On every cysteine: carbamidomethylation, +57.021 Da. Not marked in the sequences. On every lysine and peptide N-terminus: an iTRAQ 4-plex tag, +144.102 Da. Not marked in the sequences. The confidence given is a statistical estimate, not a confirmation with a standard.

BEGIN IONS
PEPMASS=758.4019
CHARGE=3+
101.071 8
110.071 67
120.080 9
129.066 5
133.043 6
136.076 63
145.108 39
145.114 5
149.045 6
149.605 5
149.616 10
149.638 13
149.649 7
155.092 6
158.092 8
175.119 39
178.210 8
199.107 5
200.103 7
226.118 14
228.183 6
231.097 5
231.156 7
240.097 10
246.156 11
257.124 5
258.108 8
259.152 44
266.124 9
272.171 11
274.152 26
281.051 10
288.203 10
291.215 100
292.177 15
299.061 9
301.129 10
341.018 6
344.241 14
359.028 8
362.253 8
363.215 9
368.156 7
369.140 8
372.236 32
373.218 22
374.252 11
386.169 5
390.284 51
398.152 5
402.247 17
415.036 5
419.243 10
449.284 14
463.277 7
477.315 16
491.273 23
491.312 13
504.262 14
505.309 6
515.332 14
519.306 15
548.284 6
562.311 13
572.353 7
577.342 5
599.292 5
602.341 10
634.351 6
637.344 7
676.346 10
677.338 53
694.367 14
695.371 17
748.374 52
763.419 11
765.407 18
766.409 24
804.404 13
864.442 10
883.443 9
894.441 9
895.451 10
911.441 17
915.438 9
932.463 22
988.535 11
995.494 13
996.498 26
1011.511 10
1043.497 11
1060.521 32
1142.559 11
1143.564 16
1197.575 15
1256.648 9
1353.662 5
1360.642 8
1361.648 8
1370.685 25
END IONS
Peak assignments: 291.215 [y1], 362.253 [y2], 449.284 [y3], 577.342 [y4], 763.419 [y5], 988.535 [y7], 402.247 [b3], 515.332 [b4], 572.353 [b5], 344.241 [y2-18], 374.252 [a3], 101.071 [immonium Q], 145.108 [intact tag]
Best candidate: SGILGQGSQSPEPQWQSAK
Assignment confidence: 0.90
Other contenders: none found
Chemical formula: C93[13C]6H157N27[15N]2O32 | Theoretical neutral mass: 2272.1691 Da | Error: +6.5 ppm | Cleavages seen: 9 of 18 | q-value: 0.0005 | Protein: SPATA31 subfamily H member 1 (Spata31h1, A0A1W2P6U8) | Measured neutral mass: 2272.184 Da | Stretches of unproven order: S1-I3, Q6-E12, P13-Q14

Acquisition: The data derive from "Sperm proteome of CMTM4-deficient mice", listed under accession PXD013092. Sampled organism(s): Mus musculus. Proteins were proteolysed with trypsin. MS instrument: Q Exactive.